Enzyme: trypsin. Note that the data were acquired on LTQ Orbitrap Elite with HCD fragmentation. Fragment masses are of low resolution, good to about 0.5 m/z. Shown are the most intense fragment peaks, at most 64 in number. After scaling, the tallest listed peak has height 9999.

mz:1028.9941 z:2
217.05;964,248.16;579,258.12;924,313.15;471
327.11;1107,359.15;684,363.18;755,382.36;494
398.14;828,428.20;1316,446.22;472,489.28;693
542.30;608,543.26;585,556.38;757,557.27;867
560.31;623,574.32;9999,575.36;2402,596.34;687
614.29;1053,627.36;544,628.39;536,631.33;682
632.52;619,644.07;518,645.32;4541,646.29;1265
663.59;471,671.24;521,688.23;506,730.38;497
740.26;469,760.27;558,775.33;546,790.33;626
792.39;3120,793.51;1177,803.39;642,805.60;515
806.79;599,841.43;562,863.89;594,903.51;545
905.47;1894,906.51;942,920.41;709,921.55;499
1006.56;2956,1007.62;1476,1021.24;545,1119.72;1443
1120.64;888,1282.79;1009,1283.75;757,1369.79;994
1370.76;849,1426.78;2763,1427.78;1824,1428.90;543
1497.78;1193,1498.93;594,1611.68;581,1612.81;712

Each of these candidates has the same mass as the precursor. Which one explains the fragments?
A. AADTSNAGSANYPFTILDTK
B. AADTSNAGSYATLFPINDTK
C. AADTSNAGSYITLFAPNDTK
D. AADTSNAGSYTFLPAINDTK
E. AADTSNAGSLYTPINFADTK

C
b and y ions matched: 15 for A, 17 for B, 21 for C, 16 for D and 17 for E.

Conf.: 99%
Fragment ions:
248.16 y2
363.18 y3
574.32 y5
645.32 y6
792.39 y7
905.47 y8
1006.56 y9
1119.72 y10
1282.79 y11
1369.79 y12
1426.78 y13
1497.78 y14
258.12 b3
359.15 b4
446.22 b5
560.31 b6
631.33 b7
688.23 b8
775.33 b9
556.38 y5-H2O
557.27 y5-NH3
627.36 y6-H2O
428.20 b5-H2O
542.30 b6-H2O
614.29 b7-NH3
671.24 b8-NH3
920.41 b10-H2O
575.36 y5 13C
646.29 y6 13C
793.51 y7 13C
906.51 y8 13C
1007.62 y9 13C
1120.64 y10 13C
1283.75 y11 13C
1370.76 y12 13C
1427.78 y13 13C
1498.93 y14 13C